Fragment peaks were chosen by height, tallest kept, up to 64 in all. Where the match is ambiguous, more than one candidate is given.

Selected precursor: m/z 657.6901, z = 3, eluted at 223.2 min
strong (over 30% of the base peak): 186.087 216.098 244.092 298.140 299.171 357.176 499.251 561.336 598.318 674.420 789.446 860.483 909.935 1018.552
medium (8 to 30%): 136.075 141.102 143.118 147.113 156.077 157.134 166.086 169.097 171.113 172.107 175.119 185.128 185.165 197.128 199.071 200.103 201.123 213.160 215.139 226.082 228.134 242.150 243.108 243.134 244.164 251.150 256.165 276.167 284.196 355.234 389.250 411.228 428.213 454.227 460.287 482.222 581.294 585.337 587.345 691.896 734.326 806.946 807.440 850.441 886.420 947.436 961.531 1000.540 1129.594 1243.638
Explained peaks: 175.119: y1; 276.167: y2; 389.250: y3; 460.287: y4; 561.336: y5; 674.420: y6; 789.446: y7; 860.483: y8; 961.531: y9; 1018.552: y10; 244.092: b2; 357.176: b3; 428.213: b4; 499.251: b5; 598.318: b6; 1000.540: y10-H2O; 1129.594: y11-NH3; 1243.638: y12-NH3; 226.082: b2-H2O; 807.440: b8-H2O; 216.098: a2; 143.118: internal-AV-CO; 157.134: internal-LA-CO; 171.113: internal-AV; 185.128: internal-LA; 185.165: internal-VL-CO; 186.087: internal-QG; 197.128: internal-IT-H2O; 213.160: internal-VL; 215.139: internal-IT; 228.134: internal-LN; 242.150: internal-AAV; 243.108: internal-NQ; 243.134: internal-EL; 256.165: internal-LAA; 284.196: internal-AVL; 355.234: internal-LAAV
Proposed sequence: [Carbamidomethyl]-GELAAVLNQGTADITALTR [likely, 65%]; GE[Carbamidomethyl]LAAVLNQGTADITALTR [unlikely, 5%]; something else [unlikely, 30%]
Too few site-determining ions to place the modification firmly.
Measured neutral mass: 1970.048 Da

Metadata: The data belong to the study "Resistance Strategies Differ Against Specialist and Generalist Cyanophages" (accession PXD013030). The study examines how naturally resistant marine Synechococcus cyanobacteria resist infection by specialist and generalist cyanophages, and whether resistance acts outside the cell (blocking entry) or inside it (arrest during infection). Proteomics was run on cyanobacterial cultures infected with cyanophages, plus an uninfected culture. The digest was prepared with trypsin. Which instrument and fragmentation? Q Exactive and HCD.